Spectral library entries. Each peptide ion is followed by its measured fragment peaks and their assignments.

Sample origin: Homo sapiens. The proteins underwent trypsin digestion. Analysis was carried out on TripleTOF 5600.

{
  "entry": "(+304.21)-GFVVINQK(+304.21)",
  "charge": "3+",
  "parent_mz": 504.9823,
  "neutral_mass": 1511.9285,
  "mz": [132.08, 139.09, 141.10, 143.10, 145.10, 147.11, 149.12, 153.11, 159.10, 170.10, 183.11, 185.16, 201.18, 203.18, 205.19, 209.06, 219.19, 221.19, 223.20, 226.08, 228.13, 243.11, 258.15, 298.16, 304.22, 305.21, 329.69, 330.19, 344.16, 361.23, 362.23, 363.23, 376.25, 388.28, 395.18, 400.98, 404.29, 418.29, 434.26, 451.31, 480.31, 481.30, 508.30, 509.30, 522.36, 561.36, 561.36, 562.35, 579.38, 580.37, 589.36, 607.37, 608.37, 658.38, 659.38, 676.39, 679.43, 693.42, 706.44, 707.44, 789.49, 806.51, 820.52, 934.56],
  "y": [5, 4, 11, 6, 9, 10, 5, 3, 3, 3, 3, 4, 23, 13, 7, 2, 14, 8, 3, 4, 3, 5, 2, 2, 3, 11, 4, 2, 2, 3, 41, 2, 2, 4, 2, 4, 2, 5, 2, 40, 2, 43, 4, 88, 3, 3, 3, 7, 7, 18, 3, 6, 100, 2, 5, 11, 4, 17, 4, 45, 4, 4, 5, 2],
  "ann": ["", "", "", "", "", "", "", "", "", "", "", "", "", "", "", "", "", "", "", "", "int IN", "int NQ", "", "", "", "cleaved tag", "", "", "", "", "b(1)", "", "", "", "", "", "", "", "", "y(1)", "", "a(2)", "", "b(2)", "", "", "", "y(2)-NH3", "y(2)", "a(3)", "", "", "b(3)", "", "", "y(3)-NH3", "", "y(3)", "", "b(4)", "y(4)-NH3", "y(4)", "b(5)", "b(6)"]
}
Posterior probability: 0.99

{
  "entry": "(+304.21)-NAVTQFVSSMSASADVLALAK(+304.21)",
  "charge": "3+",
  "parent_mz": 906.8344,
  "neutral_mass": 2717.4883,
  "mz": [143.10, 145.11, 147.11, 167.05, 185.13, 187.11, 201.19, 203.18, 205.19, 212.10, 215.10, 219.19, 230.12, 246.11, 288.10, 305.21, 345.14, 346.19, 375.20, 399.23, 419.25, 450.29, 451.32, 452.31, 487.04, 490.29, 522.35, 589.36, 590.37, 601.84, 610.83, 634.44, 635.43, 690.40, 706.46, 719.87, 755.38, 818.46, 819.55, 820.57, 918.63, 965.48, 965.53, 965.55, 1033.63, 1034.67, 1064.60, 1065.66, 1104.72, 1133.57, 1151.67, 1219.67, 1220.65, 1221.62, 1238.65, 1250.62, 1262.73, 1349.79, 1351.70, 1369.65, 1369.71, 1510.75, 1591.85],
  "y": [21, 21, 12, 16, 12, 14, 26, 19, 17, 12, 14, 55, 17, 12, 12, 19, 10, 10, 10, 10, 31, 14, 100, 14, 12, 31, 95, 74, 10, 10, 14, 14, 60, 19, 62, 10, 12, 71, 37, 24, 14, 15, 32, 41, 10, 12, 73, 10, 10, 7, 2, 5, 10, 5, 10, 5, 5, 7, 5, 5, 5, 5, 3],
  "ann": ["", "", "", "", "", "int VS", "", "", "", "", "", "", "", "", "", "cleaved tag", "int ASAD", "", "int QFV", "", "b(1)", "", "y(1)", "", "", "b(2)", "y(2)", "b(3)", "", "", "", "", "y(3)", "b(4)", "y(4)", "", "", "b(5)", "y(5)", "", "y(6)", "", "b(6)", "", "", "", "b(7)", "", "", "", "", "", "b(9)-H2O", "b(9)-NH3", "b(9)", "", "", "y(11)", "b(10)-H2O", "", "b(10)", "b(12)-NH3", ""]
}
Posterior probability: 0.99

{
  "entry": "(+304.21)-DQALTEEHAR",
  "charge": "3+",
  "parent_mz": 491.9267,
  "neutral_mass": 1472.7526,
  "mz": [110.07, 141.10, 143.10, 145.11, 147.11, 149.12, 153.11, 157.10, 159.11, 161.11, 162.09, 163.11, 175.12, 191.12, 201.18, 203.18, 205.19, 219.19, 221.10, 221.19, 223.21, 246.15, 305.21, 322.24, 323.22, 362.26, 376.24, 378.14, 383.22, 420.24, 433.27, 434.27, 437.28, 451.32, 474.21, 504.31, 505.31, 512.26, 533.32, 548.30, 564.39, 585.36, 591.35, 619.33, 628.86, 641.29, 641.34, 642.31, 679.41, 725.33, 732.43, 742.34, 821.56, 835.53, 838.51, 841.52, 843.54, 855.42, 856.45, 926.44, 961.63, 983.62, 1023.64, 1039.60],
  "y": [15, 10, 12, 13, 10, 7, 12, 5, 6, 7, 6, 14, 21, 8, 44, 20, 16, 13, 5, 8, 6, 8, 17, 4, 6, 4, 4, 4, 15, 56, 10, 2, 8, 18, 4, 4, 6, 14, 10, 32, 9, 4, 7, 48, 4, 3, 5, 4, 11, 3, 4, 22, 2, 2, 6, 5, 2, 8, 6, 3, 4, 100, 3, 6],
  "ann": ["H immonium", "", "", "", "", "", "", "", "", "", "", "", "y(1)", "", "", "", "", "", "", "", "", "y(2)", "", "", "", "", "", "", "y(3)", "b(1)", "", "", "", "", "", "", "", "y(4)", "", "b(2)", "", "", "a(3)", "b(3)", "", "", "", "", "", "y(6)-NH3", "b(4)", "y(6)", "", "", "", "", "", "y(7)", "", "", "", "", "", ""]
}
Posterior probability: 0.99

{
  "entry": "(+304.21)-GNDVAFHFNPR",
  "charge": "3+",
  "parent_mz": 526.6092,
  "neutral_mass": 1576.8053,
  "mz": [110.07, 112.09, 139.09, 140.08, 141.10, 143.10, 145.11, 147.11, 149.12, 157.10, 158.09, 159.11, 163.11, 166.06, 172.07, 175.12, 187.11, 201.18, 203.19, 205.19, 212.13, 219.19, 221.19, 255.15, 257.14, 262.12, 268.11, 272.17, 284.14, 285.14, 287.10, 305.21, 335.13, 338.16, 356.18, 362.23, 369.19, 381.17, 382.16, 386.22, 399.18, 418.29, 432.20, 448.29, 451.31, 476.27, 494.26, 519.32, 533.28, 548.37, 574.28, 590.30, 591.30, 662.37, 670.34, 670.35, 690.37, 761.40, 817.41, 880.50, 888.44, 888.45, 908.48, 1577.82],
  "y": [51, 3, 3, 4, 6, 5, 6, 6, 3, 3, 5, 3, 3, 3, 3, 11, 3, 16, 9, 4, 7, 8, 5, 21, 12, 3, 4, 19, 3, 21, 5, 16, 3, 6, 8, 16, 11, 10, 3, 12, 5, 3, 4, 3, 6, 27, 3, 4, 53, 5, 4, 5, 100, 5, 30, 13, 15, 17, 13, 3, 16, 3, 9, 7],
  "ann": ["H immonium", "R-NH3 immonium", "", "", "", "", "", "", "", "", "y(1)-NH3", "", "", "", "", "y(1)", "", "", "", "", "", "", "", "y(2)-NH3", "int FH-CO", "int FN", "", "y(2)", "", "int FH", "", "cleaved tag", "", "", "", "b(1)", "y(3)-NH3", "", "", "y(3)", "int HFN", "", "int FHF", "", "", "b(2)", "y(8)++", "", "y(4)", "", "b(3)-NH3", "", "b(3)", "a(4)", "y(5)", "", "b(4)", "b(5)", "y(6)", "", "", "y(7)", "b(6)", "precursor"]
}
Posterior probability: 0.99